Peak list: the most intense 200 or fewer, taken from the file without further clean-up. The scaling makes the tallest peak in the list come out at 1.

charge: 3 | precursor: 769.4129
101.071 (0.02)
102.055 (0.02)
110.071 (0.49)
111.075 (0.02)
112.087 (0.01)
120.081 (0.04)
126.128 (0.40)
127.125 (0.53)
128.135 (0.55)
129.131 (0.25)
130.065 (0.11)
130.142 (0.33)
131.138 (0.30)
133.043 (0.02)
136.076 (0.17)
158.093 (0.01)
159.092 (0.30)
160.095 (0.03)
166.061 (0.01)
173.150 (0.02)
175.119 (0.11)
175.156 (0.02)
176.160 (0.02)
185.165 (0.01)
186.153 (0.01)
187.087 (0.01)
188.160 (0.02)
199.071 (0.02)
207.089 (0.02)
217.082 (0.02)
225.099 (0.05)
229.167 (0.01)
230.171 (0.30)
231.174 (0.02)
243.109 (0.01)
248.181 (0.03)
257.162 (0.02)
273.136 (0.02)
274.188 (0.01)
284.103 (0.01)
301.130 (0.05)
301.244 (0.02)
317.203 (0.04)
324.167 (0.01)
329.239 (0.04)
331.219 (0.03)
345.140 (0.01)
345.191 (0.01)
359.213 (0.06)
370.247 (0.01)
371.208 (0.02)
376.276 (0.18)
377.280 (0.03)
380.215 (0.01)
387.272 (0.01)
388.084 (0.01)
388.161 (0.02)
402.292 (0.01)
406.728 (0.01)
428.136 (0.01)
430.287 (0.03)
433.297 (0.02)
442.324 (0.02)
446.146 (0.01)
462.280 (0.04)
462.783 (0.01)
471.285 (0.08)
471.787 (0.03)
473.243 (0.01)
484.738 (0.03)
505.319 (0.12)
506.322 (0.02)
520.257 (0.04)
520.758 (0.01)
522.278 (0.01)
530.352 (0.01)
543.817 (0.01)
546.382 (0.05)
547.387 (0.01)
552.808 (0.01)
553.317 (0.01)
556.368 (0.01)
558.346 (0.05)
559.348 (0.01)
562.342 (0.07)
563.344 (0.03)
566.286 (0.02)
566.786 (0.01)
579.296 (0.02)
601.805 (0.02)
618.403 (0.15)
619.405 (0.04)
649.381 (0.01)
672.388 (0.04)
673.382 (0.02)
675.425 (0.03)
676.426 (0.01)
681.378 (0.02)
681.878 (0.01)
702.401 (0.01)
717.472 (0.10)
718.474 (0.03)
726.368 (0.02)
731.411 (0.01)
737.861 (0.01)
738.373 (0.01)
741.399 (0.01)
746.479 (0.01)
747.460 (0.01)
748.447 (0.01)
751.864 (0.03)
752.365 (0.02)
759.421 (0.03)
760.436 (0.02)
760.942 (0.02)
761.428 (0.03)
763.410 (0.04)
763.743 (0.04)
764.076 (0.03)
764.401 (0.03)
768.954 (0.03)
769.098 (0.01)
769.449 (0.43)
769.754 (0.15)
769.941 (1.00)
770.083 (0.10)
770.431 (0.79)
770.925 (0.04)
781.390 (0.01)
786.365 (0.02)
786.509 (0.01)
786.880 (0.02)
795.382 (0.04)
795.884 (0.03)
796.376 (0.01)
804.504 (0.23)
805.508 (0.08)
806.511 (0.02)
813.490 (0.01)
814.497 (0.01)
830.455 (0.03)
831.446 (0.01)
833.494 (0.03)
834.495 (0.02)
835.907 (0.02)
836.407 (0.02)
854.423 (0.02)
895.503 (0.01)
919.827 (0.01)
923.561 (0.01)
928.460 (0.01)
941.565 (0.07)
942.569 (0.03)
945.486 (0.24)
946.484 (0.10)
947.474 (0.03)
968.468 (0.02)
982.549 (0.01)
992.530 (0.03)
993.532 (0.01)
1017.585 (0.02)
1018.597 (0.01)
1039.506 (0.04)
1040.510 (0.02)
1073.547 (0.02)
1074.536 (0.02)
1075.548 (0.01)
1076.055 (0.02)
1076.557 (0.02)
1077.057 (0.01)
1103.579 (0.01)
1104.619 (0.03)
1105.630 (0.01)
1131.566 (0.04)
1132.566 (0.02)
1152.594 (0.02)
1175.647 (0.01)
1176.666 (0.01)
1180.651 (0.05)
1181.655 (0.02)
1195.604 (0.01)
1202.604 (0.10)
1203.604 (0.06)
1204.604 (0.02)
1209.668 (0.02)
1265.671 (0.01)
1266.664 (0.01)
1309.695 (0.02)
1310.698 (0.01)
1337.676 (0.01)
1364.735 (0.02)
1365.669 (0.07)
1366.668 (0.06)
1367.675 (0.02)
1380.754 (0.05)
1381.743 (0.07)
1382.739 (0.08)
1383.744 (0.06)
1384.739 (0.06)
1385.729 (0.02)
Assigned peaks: 376.276 y1+ +K[TMT6plex], 505.319 y2+ +E, 618.403 y3+ +L, 717.472 y4+ +V, 804.504 y5+ +S, 941.565 y6+ +H, 471.285 y6++, 1104.619 y7+ +Y, 681.378 y9++ +WA, 317.203 b1+ +[TMT6plex]-S, 430.287 b2+ +L, 558.346 b3+ +Q, 672.388 b4+ +N, 759.421 b5+ +S, 830.455 b6+ +A, 945.486 b7+ +D, 1131.566 b8+ +W, 1202.604 b9+ +A, 1365.669 b10+ +Y, 751.864 b11++ +H, 795.382 b12++ +S, 923.561 y6-H2O+, 462.280 y6-H2O++, 543.817 y7-H2O++, 928.460 b7-NH3+, 835.907 b13-H2O++, 836.407 b13-NH3++, 402.292 a2+, 530.352 a3+, 1337.676 a10+, 763.410 parent-H2O+++, 207.089 internal HS-H2O, 225.099 internal HS, 243.109 internal QN, 273.136 internal YH-CO, 301.130 internal YH, 324.167 internal HSV, 388.161 internal YHS, 101.071 immonium Q, 102.055 immonium E, 110.071 immonium H, 136.076 immonium Y, 159.092 immonium W, 230.171 intact tag, 126.128 reporter ion, 127.125 reporter ion, 128.135 reporter ion, 129.131 reporter ion, 130.142 reporter ion, 131.138 reporter ion, 111.075 immonium H isotope, 160.095 immonium W isotope, 231.174 intact tag isotope, 377.280 y1+ isotope, 462.783 y6-H2O++ isotope, 471.787 y6++ isotope, 506.322 y2+ isotope, 559.348 b3+ isotope, 619.405 y3+ isotope, 681.878 y9++ isotope, 718.474 y4+ isotope, 752.365 b11++ isotope, 763.743 parent-H2O+++ isotope, 764.076 parent-H2O+++ 2nd isotope, 795.884 b12++ isotope, 805.508 y5+ isotope, 806.511 y5+ 2nd isotope, 942.569 y6+ isotope, 946.484 b7+ isotope, 1105.630 y7+ isotope, 1132.566 b8+ isotope, 1203.604 b9+ isotope, 1204.604 b9+ 2nd isotope, 1366.668 b10+ isotope, 1367.675 b10+ 2nd isotope
Putative peptide: [TMT6plex]-SLQNSADWAYHSVLEK[TMT6plex]
Estimated confidence: 0.99
Calculated monoisotopic mass: 2305.2108 Da | Precursor error: +2.6 ppm | Matched intensity: 56% | Protein: Apolipoprotein B (APOB, A0A8I3S4D1) | Neutral mass: 2305.217 Da | Residues the ladder does not order: none
Looks chimeric with: [TMT6plex]-VLNSFSDGLK[TMT6plex], 2+, precursor 769.45. Ions: 442.324 b2+, 546.382 y3+, 556.368 b3+, 982.549 y7+, 992.530 b7+, 1209.668 y9+

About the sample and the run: The specimen is from Canis lupus. The sample: material: serum. Enzyme: trypsin. Measurements were performed with Q Exactive as the instrument.